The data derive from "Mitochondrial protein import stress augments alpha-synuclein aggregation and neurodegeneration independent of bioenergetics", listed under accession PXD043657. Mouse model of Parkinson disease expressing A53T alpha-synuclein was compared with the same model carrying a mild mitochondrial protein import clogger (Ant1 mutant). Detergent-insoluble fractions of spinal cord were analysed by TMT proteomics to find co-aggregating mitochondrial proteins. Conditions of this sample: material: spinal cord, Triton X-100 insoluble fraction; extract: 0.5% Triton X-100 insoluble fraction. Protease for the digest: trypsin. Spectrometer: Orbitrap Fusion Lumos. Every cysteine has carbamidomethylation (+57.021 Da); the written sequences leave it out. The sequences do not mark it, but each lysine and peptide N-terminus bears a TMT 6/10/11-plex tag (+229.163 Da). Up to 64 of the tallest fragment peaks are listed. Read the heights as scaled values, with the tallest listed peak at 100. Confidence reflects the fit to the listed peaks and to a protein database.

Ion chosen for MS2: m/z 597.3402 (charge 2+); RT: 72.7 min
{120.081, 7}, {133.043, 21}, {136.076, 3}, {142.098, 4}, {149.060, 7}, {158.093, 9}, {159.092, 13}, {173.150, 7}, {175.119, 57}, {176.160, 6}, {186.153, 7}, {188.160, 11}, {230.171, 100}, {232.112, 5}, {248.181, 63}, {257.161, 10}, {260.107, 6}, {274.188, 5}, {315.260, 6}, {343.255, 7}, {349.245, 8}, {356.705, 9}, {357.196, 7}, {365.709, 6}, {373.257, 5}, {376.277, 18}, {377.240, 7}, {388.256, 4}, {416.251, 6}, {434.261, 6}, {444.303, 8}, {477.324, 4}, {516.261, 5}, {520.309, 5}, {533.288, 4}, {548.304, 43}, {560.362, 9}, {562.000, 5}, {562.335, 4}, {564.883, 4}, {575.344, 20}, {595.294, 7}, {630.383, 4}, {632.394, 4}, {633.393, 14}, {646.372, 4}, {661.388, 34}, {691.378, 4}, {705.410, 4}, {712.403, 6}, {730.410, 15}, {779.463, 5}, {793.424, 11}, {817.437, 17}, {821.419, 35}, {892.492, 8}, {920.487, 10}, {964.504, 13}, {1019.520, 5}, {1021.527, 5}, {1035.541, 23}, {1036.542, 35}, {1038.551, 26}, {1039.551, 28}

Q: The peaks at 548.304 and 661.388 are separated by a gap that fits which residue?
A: The gap is 113.084, which matches leucine or isoleucine (L/I), residue mass 113.084.

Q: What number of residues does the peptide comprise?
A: Its length is 8 residues.

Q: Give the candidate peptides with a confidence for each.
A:
- FGNICVVR | 99%

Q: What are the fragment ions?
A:
120.081: imm. F
133.043: imm. C(cam)
158.093: y1-NH3
175.119: y1
230.171: cleaved tag
257.161: y2-NH3
274.188: y2
349.245: a1
373.257: y3
377.240: b1
416.251: b2-H2O
434.261: b2
516.261: y4-NH3
520.309: a3
533.288: y4
548.304: b3
633.393: a4
646.372: y5
661.388: b4
793.424: a5
817.437: y7
821.419: b5
892.492: a6
920.487: b6